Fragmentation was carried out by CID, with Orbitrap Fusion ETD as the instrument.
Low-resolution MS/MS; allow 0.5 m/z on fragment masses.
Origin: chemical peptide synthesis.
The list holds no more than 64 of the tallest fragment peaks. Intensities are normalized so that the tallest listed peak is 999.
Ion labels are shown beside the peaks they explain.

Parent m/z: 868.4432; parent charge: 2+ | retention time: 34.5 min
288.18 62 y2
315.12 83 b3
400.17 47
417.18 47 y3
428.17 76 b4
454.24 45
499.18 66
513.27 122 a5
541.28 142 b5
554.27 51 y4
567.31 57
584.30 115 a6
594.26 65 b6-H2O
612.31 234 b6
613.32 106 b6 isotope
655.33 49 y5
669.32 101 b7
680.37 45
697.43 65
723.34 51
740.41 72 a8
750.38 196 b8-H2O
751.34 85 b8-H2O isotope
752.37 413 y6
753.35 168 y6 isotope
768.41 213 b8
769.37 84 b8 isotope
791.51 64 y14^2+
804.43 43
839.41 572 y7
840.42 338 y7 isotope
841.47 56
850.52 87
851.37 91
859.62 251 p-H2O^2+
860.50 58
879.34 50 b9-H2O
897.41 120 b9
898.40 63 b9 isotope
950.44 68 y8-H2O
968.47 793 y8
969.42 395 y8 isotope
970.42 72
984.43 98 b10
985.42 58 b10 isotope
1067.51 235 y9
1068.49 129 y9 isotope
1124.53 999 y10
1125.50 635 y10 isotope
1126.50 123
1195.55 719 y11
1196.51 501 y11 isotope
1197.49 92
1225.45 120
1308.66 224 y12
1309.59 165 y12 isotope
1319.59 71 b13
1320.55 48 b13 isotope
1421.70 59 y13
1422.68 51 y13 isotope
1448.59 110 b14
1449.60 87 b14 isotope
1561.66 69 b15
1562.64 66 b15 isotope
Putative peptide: GPC(cam)LLAGVESPTHEIR, 99%
Mods: carbamidomethylation on C3; Elemental formula: C74H122N22O24S; Calculated mass: 1734.8723 Da; Matched intensity: 89%; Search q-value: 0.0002; Order not shown by the fragments: G1-P2